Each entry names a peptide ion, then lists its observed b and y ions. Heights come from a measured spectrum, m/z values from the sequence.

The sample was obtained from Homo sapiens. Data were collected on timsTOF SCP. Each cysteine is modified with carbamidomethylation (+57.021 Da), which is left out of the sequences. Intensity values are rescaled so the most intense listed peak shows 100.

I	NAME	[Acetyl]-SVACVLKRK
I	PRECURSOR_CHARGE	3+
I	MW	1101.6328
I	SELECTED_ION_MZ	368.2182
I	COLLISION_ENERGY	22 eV
[303.214, 34] = y2+
[402.250, 50] = y6++
[431.309, 7] = y3+
[437.768, 100] = y7++
[487.302, 46] = y8++
[544.393, 19] = y4+
[643.461, 37] = y5+
[803.492, 32] = y6+
[874.529, 43] = y7+

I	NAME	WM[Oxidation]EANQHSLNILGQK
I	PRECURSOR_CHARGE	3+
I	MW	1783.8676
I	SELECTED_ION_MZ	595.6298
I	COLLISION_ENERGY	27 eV
[334.122, 85] = b2+
[445.277, 34] = y4+
[505.293, 94] = y9++
[569.322, 100] = y10++
[626.344, 68] = y11++
[661.862, 63] = y12++
[672.404, 62] = y6+
[776.303, 37] = b6+
[799.901, 63] = y14++
[872.520, 37] = y8+
[1009.579, 32] = y9+

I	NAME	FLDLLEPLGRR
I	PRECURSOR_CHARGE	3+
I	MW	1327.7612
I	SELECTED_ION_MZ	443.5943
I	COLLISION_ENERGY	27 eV
[299.693, 43] = y5++
[364.214, 31] = y6++
[376.187, 17] = b3+
[388.242, 36] = y3+
[420.756, 79] = y7++
[477.298, 100] = y8++
[501.326, 44] = y4+
[534.812, 77] = y9++
[591.354, 50] = y10++
[598.378, 94] = y5+

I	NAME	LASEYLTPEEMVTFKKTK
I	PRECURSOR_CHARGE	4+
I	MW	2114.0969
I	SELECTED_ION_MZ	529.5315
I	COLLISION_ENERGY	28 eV
[248.160, 68] = y2+
[376.255, 67] = y3+
[426.271, 11] = y7++
[504.350, 54] = y4+
[556.313, 31] = y9++
[564.266, 45] = b5+
[620.834, 61] = y10++
[651.419, 60] = y5+
[669.360, 100] = y11++
[677.350, 51] = b6+
[752.466, 55] = y6+
[982.575, 21] = y8+

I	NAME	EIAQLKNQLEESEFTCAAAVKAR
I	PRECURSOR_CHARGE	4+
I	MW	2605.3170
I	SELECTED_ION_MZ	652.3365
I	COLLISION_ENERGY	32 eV
[308.200, 59] = y6++
[314.171, 64] = b3+
[343.719, 98] = y7++
[374.251, 50] = y3+
[442.230, 39] = b4+
[473.319, 84] = y4+
[474.258, 64] = y9++
[544.357, 51] = y5+
[547.792, 87] = y10++
[555.314, 53] = b5+
[612.314, 53] = y11++
[615.394, 58] = y6+
[655.830, 89] = y12++
[686.431, 100] = y7+
[720.351, 65] = y13++
[784.872, 95] = y14++
[797.452, 33] = b7+
[841.414, 58] = y15++
[846.461, 25] = y8+
[925.510, 39] = b8+
[947.509, 51] = y9+
[1094.578, 41] = y10+
[1310.652, 28] = y12+

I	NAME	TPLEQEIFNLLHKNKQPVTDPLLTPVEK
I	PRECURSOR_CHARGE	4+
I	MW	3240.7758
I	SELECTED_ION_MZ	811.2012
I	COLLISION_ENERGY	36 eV
[276.155, 48] = y2+
[312.192, 28] = b3+
[441.234, 32] = b4+
[448.776, 70] = y8++
[472.277, 82] = y4+
[506.290, 58] = y9++
[569.293, 20] = b5+
[573.324, 72] = y5+
[654.874, 100] = y12++
[686.408, 39] = y6+
[698.336, 50] = b6+
[718.383, 45] = b12++
[799.492, 55] = y7+
[811.420, 62] = b7+
[896.545, 63] = y8+
[904.020, 23] = y16++
[1011.572, 21] = y9+
[1173.626, 83] = b20++

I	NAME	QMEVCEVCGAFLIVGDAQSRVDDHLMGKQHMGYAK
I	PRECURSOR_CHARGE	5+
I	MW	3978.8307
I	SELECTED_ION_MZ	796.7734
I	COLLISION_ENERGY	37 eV
[218.150, 54] = y2+
[381.213, 39] = y3+
[389.149, 68] = b3+
[438.235, 36] = y4+
[488.217, 69] = b4+
[510.258, 33] = y9++
[569.275, 70] = y5+
[575.778, 64] = y10++
[632.320, 8] = y11++
[648.248, 48] = b5+
[700.850, 34] = y12++
[706.334, 33] = y6+
[758.363, 40] = y13++
[777.291, 100] = b6+
[834.393, 38] = y7+
[876.359, 31] = b7+
[962.488, 19] = y8+
[1019.509, 27] = y9+
[1036.390, 34] = b8+
[1093.411, 21] = b9+
[1150.550, 15] = y10+
[1164.448, 18] = b10+

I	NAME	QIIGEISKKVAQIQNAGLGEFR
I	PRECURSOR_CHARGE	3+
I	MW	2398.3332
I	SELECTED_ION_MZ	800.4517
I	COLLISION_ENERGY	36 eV
[242.150, 36] = b2+
[322.187, 58] = y2+
[355.234, 26] = b3+
[451.230, 48] = y3+
[499.306, 58] = b9++
[508.251, 34] = y4+
[541.298, 47] = b5+
[621.336, 36] = y5+
[652.341, 100] = y12++
[654.382, 26] = b6+
[678.357, 33] = y6+
[701.875, 36] = y13++
[704.930, 60] = b13++
[741.414, 69] = b7+
[749.394, 63] = y7+
[765.923, 68] = y14++
[768.959, 40] = b14++
[863.437, 35] = y8+
[873.487, 18] = y16++
[975.063, 56] = b19++
[991.496, 60] = y9+
[1023.061, 72] = y19++
[1079.603, 15] = y20++
[1104.580, 30] = y10+

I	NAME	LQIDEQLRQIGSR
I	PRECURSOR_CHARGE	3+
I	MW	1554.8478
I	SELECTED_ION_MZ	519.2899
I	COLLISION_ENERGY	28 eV
[242.150, 98] = b2+
[262.151, 53] = y2+
[319.172, 12] = y3+
[358.712, 39] = y6++
[415.254, 40] = y7++
[432.257, 7] = y4+
[479.283, 78] = y8++
[543.804, 45] = y9++
[560.315, 33] = y5+
[601.318, 75] = y10++
[657.860, 100] = y11++
[716.416, 27] = y6+
[721.889, 32] = y12++
[829.500, 30] = y7+
[996.547, 19] = b8+

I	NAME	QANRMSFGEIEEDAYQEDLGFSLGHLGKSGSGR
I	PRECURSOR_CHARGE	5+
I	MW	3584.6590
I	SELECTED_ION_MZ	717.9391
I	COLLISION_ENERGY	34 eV
[232.140, 54] = y2+
[376.194, 37] = y4+
[446.708, 50] = b8++
[449.746, 41] = y9++
[463.226, 47] = y5+
[470.247, 55] = b4+
[478.257, 49] = y10++
[511.230, 88] = b9++
[534.799, 63] = y11++
[567.772, 73] = b10++
[578.315, 89] = y12++
[591.321, 49] = y6+
[601.287, 19] = b5+
[632.293, 60] = b11++
[648.342, 46] = y7+
[651.849, 60] = y13++
[680.360, 100] = y14++
[688.320, 45] = b6+
[736.902, 41] = y15++
[754.328, 64] = b13++
[761.426, 64] = y8+
[789.846, 92] = b14++
[794.416, 52] = y16++
[835.388, 22] = b7+
[858.937, 48] = y17++
[871.378, 63] = b15++
[892.409, 27] = b8+
[898.485, 19] = y9+
[922.966, 43] = y18++
[955.507, 22] = y10+
[1021.452, 30] = b9+
[1068.591, 31] = y11+
[1134.536, 14] = b10+
[1226.572, 17] = y23++
[1587.824, 35] = y16+

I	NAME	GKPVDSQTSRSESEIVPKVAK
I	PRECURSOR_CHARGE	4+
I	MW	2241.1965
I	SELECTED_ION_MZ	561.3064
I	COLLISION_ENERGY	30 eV
[218.150, 35] = y2+
[271.687, 40] = y5++
[407.209, 7] = b8++
[445.313, 60] = y4+
[497.272, 15] = b5+
[542.366, 100] = y5+
[572.291, 8] = b11++
[584.304, 52] = b6+
[641.434, 43] = y6+
[680.329, 55] = b13++
[712.362, 36] = b7+
[715.404, 31] = y13++
[744.850, 63] = b14++
[801.392, 26] = b15++
[829.957, 46] = y15++
[930.987, 46] = y17++
[963.500, 27] = b18++
[970.593, 36] = y9+

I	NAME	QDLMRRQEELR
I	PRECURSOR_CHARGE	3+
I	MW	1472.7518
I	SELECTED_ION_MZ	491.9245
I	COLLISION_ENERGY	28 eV
[288.203, 88] = y2+
[357.177, 50] = b3+
[400.713, 55] = b6++
[417.246, 45] = y3+
[493.778, 59] = y7++
[546.288, 58] = y4+
[559.298, 66] = y8++
[593.785, 100] = b9++
[615.840, 65] = y9++
[644.318, 12] = b5+
[650.327, 63] = b10++
[673.354, 83] = y10++
[674.347, 15] = y5+
[928.478, 24] = b7+